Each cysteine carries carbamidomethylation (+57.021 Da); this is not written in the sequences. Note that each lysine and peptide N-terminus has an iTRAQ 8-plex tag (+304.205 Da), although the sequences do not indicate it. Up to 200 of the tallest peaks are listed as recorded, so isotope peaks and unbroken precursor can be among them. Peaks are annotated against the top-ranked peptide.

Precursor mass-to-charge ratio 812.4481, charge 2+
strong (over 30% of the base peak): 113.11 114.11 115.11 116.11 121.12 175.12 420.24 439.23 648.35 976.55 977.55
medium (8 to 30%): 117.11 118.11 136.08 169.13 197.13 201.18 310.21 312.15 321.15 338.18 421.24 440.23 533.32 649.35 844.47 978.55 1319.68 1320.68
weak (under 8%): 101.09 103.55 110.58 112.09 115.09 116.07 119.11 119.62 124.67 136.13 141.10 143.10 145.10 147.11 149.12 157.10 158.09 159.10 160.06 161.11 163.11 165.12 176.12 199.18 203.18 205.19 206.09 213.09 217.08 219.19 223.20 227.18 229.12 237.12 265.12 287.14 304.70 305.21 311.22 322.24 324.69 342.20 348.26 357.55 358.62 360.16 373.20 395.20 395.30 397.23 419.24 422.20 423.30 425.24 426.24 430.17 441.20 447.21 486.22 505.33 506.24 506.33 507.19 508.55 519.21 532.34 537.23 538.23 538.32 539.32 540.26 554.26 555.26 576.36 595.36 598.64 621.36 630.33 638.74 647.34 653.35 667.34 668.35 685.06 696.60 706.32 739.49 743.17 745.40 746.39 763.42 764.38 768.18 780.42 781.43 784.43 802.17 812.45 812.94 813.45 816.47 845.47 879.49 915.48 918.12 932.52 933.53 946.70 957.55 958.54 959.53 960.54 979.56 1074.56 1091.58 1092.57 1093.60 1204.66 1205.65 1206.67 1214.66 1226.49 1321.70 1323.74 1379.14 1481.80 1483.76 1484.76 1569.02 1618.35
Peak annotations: 175.12 y(1) +R, 338.18 y(2) +Y, 439.23 y(3) +T, 554.26 y(4) +D, 667.34 y(5) +L, 780.42 y(6) +L, 879.49 y(7) +V, 976.55 y(8) +P, 1091.58 y(9) +D, 1204.66 y(10) +I, 420.24 b(1) +D, 533.32 b(2) +I, 648.35 b(3) +D, 745.40 b(4) +P, 844.47 b(5) +V, 957.55 b(6) +L, 158.09 y(1)-NH3, 321.15 y(2)-NH3, 422.20 y(3)-NH3, 537.23 y(4)-NH3, 958.54 y(8)-H2O, 630.33 b(3)-H2O, 505.33 a(2), 816.47 a(5), 812.45 precursor++, 169.13 int(PV-CO), 197.13 int(PV), 199.18 int(LL-CO), 213.09 int(DP), 217.08 int(DT), 227.18 int(LL), 229.12 int(ID), 237.12 int(TY-CO), 265.12 int(TY), 310.21 int(PVL), 312.15 int(DPV), 342.20 int(LLD), 425.24 int(IDPV), 538.32 int(PVLLD), 112.09 imm R-NH3, 136.08 imm Y, 113.11 reporter ion, 114.11 reporter ion, 115.11 reporter ion, 116.11 reporter ion, 117.11 reporter ion, 118.11 reporter ion, 119.11 reporter ion, 121.12 reporter ion, 176.12 y(1) isotope, 311.22 int(PVL) isotope, 421.24 b(1) isotope, 426.24 int(IDPV) isotope, 440.23 y(3) isotope, 506.33 a(2) isotope, 538.23 y(4)-NH3 isotope, 555.26 y(4) isotope, 649.35 b(3) isotope, 668.35 y(5) isotope, 781.43 y(6) isotope, 812.94 precursor++ isotope, 845.47 b(5) isotope, 977.55 y(8) isotope, 978.55 y(8) 2nd isotope, 979.56 y(8) 3rd isotope, 1092.57 y(9) isotope
ID: DIDPVLLDTYR (almost certain)
Modifications: only the fixed ones; Intensity explained: 82%; Bonds covered: 10 of 10; Protein: Methyltransferase domain-containing protein (PTTT1_LOCUS41495, A0A8J9SFU0); Protein's organism: Phaeodactylum tricornutum; Stretches of unproven order: none

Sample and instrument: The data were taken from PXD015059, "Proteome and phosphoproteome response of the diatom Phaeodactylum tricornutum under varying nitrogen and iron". Species of origin: Phaeodactylum tricornutum. Sample details: material: cells. Proteins were cut into peptides with trypsin. The instrument was LTQ Orbitrap Velos.